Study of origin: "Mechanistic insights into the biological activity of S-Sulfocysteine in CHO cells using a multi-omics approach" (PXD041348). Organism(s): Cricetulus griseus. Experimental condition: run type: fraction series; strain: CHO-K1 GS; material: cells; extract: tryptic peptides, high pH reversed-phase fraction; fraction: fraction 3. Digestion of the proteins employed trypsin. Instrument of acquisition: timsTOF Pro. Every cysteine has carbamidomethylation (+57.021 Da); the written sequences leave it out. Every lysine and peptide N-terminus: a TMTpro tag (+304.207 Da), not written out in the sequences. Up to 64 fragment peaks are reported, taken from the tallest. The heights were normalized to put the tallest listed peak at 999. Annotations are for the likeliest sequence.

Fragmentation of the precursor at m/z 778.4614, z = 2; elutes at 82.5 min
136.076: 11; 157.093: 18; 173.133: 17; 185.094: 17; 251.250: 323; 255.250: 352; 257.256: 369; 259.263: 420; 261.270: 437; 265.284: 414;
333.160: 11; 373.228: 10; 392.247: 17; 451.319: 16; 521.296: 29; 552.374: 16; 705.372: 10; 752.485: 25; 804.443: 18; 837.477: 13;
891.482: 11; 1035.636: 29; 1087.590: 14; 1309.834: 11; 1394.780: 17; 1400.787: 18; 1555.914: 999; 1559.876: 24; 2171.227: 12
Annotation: 451.319 = y1 | 552.374 = y2 | 752.485 = y4 | 1035.636 = y7 | 392.247 = b1 | 521.296 = b2 | 705.372 = b4 | 804.443 = b5 | 891.482 = b6 | 1087.590 = b8-18 | 1555.914 = prec
Best hit: SEPSVSITK [0.90]
Mass error: -2.0 ppm
Share of listed intensity explained: 32%
Bond coverage: 7 of 8
Neutral mass: 1554.908 Da
Order taken from the database: P3-S4